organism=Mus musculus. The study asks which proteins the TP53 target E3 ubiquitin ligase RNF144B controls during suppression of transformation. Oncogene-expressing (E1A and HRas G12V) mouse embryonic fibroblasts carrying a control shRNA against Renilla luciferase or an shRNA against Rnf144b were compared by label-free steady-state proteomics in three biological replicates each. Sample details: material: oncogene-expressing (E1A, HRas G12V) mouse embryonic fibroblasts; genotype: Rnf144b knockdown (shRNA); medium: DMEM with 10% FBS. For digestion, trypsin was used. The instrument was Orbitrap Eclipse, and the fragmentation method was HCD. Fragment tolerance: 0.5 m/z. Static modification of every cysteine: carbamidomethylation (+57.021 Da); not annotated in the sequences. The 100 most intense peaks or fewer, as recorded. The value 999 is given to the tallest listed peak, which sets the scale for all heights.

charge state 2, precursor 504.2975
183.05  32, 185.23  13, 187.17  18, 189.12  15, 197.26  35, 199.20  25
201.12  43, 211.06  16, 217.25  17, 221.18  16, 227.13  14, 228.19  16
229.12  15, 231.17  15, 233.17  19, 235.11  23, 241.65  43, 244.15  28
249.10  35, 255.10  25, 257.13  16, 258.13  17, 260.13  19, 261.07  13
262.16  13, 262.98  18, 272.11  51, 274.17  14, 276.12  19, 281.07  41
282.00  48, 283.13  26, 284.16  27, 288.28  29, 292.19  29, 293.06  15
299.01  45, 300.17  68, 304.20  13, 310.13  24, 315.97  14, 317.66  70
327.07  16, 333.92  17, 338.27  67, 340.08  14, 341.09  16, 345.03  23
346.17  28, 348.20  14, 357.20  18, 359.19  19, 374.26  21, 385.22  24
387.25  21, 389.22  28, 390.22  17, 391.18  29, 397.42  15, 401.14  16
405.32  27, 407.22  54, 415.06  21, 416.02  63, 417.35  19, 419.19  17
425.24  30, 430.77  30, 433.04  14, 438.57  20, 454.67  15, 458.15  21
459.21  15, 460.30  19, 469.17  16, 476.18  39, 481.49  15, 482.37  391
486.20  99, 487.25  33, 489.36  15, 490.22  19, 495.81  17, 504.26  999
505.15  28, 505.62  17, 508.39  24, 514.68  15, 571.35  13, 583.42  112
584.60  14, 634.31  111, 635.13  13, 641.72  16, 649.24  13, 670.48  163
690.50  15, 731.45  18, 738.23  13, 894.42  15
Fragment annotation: 197.26 a2, 241.65 y4(2+), 272.11 y2, 338.27 b3, 385.22 y3, 407.22 b4-H2O, 425.24 b4, 482.37 y4, 508.39 b5-H2O, 583.42 y5, 584.60 y5+i, 670.48 y6
Possible sequences:
1. (-17.03)-QILSTPLPR, 98%
Formula: C46H78N12O13
Precursor error: -0.7 ppm
Bond coverage: 5 of 8
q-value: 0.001
Source protein: Protein timeless homolog (Timeless, Q9R1X4)
Residues the ladder does not order: Q1-L3, P8-R9